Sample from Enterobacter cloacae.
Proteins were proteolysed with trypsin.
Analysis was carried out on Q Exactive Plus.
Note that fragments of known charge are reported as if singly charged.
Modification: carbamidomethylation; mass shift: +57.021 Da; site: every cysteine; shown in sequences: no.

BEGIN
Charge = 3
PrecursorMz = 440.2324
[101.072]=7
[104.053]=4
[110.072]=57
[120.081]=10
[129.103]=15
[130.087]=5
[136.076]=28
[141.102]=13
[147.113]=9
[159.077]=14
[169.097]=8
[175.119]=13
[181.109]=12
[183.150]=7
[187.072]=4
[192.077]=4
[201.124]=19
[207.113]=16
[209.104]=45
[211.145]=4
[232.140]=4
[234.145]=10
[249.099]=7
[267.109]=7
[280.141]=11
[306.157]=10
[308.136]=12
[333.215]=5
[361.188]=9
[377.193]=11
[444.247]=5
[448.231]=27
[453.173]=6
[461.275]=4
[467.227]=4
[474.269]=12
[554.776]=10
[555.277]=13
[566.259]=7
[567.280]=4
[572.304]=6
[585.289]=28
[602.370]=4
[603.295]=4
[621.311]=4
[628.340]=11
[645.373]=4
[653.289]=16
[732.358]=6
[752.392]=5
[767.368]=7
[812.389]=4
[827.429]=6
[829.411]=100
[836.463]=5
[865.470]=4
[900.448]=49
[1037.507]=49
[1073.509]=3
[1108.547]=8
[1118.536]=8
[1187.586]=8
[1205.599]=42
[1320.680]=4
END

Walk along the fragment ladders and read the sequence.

For the precursor at m/z 440.2324 in charge state 3+, the neutral mass is 1317.675 Da.

The y ladder begins at 19.018 (water plus a proton) and is read from the C-terminus:
y1 175.119: +156.101 = R
y3 448.231: +273.112 = a gap (could be C(+57.02) + L/I, or S + W, in either order)
y4 585.289: +137.058 = H
y5 732.358: +147.069 = F
y6 829.411: +97.053 = P
y7 900.448: +71.037 = A
y8 1037.507: +137.059 = H
y9 1108.547: +71.040 = A
y10 1205.599: +97.052 = P
Taking the last y ion from MH+ leaves 113.08 = L/I

The steps fix LPAHAPFH<273.112>R, where a mass stands for residues that they leave open. Read L as L or I.

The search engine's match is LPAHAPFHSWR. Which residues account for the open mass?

273.112 = SW (calculated 273.111)
Calculated mass 1317.673 Da; observed 1317.675 Da.

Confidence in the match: firm, 99%
Interpreted peaks: imm(H) at 110.072; imm(F) at 120.081; internal-PA-CO at 141.102; internal-PA at 169.097; y1 at 175.119; internal-AH-CO at 181.109; a2 at 183.150; internal-AH at 209.104; b2 at 211.145; internal-AHA at 280.141; internal-PAH at 306.157; internal-PAHA at 377.193; y3 at 448.231; y9++ at 554.776; y9++ M+1 at 555.277; y4-H2O at 567.280; y4 at 585.289; internal-PAHAPF at 621.311; y5 at 732.358; y6-NH3 at 812.389; y6 at 829.411; y7 at 900.448; y8 at 1037.507; y9 at 1108.547; y10-H2O at 1187.586; y10 at 1205.599